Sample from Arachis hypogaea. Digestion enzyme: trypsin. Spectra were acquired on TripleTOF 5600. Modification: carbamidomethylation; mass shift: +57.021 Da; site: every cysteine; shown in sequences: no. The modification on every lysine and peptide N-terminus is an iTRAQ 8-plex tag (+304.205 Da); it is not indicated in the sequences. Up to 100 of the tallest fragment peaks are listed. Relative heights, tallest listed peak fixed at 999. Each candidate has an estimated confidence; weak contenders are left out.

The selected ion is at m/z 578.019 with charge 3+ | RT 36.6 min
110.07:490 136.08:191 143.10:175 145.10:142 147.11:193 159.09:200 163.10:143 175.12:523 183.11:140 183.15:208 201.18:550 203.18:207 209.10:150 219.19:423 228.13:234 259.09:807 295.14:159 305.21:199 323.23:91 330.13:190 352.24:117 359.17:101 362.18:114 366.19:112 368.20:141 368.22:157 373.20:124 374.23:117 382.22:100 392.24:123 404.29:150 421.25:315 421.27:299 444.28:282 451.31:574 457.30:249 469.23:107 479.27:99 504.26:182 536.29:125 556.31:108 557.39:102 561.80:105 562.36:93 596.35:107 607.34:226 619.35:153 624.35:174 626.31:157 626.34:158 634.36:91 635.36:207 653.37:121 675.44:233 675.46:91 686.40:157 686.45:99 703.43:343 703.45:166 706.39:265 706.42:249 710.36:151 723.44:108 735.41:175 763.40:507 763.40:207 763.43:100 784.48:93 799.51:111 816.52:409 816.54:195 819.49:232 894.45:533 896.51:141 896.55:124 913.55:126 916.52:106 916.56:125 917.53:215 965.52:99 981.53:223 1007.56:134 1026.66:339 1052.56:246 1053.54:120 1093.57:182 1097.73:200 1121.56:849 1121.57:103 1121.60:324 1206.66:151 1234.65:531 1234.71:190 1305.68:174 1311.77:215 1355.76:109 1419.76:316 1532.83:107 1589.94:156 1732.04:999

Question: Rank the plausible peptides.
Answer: RIELPLAVDFVR [very strong]

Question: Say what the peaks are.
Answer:
175.12: y1
305.21: tag ion
421.25: y3
457.30: b5^2+
536.29: y4
635.36: y5
675.44: a3
686.40: b3-NH3
703.45: b3
706.39: y6
799.51: b4-NH3
816.52: b4
819.49: y7
896.55: b5-NH3
916.52: y8
1026.66: b6
1311.77: b9
1732.04: prec